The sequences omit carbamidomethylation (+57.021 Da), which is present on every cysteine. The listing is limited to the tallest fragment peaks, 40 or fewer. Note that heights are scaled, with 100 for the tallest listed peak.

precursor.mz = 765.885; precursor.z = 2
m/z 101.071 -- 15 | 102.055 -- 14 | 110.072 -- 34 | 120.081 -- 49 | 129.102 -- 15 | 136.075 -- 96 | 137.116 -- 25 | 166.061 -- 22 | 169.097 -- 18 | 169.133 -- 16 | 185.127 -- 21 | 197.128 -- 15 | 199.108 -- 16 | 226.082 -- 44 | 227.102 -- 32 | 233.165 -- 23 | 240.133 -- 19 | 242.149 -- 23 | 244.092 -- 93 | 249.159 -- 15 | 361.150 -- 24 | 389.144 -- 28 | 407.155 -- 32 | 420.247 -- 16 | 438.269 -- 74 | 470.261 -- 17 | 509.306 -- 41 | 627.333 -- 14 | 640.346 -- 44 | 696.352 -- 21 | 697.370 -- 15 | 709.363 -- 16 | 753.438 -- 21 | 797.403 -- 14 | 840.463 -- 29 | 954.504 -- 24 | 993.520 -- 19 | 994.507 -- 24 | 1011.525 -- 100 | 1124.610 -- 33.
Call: ENYLGNSLMAPVGR(+10)
Match confidence: near certain, 99%
Modified residues: a heavy SILAC label on R14
Calculated monoisotopic mass: 1529.7536 Da
Matched intensity: 67%
From protein: Multiple myeloma tumor-associated protein 2 (MMTAG2, Q9BU76)
Protein's organism: Homo sapiens
Ion assignments: 185.13: y1, 242.15: y2, 438.27: y4, 509.31: y5, 640.35: y6, 753.44: y7, 840.46: y8, 954.50: y9, 1011.53: y10, 1124.61: y11, 244.09: b2, 407.16: b3, 993.52: y10-H2O, 994.51: y10-NH3, 226.08: b2-H2O, 389.14: b3-H2O, 102.06: a1, 169.10: AP internal, 169.13: PV-CO internal, 197.13: PV internal, 136.08: immonium Y

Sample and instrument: Species sampled: Homo sapiens. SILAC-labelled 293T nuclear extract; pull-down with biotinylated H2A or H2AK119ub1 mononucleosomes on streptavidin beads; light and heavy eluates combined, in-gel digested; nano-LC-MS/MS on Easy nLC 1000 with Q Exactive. Experimental condition: strain: HEK293T; material: nuclear extract pull-down; extract: mononucleosome pull-down, in-gel digest; bait: H2AK119ub1 mononucleosome and unmodified H2A mononucleosome mixed. Cleavage enzyme: trypsin. MS instrument: Q Exactive | fragmentation: HCD.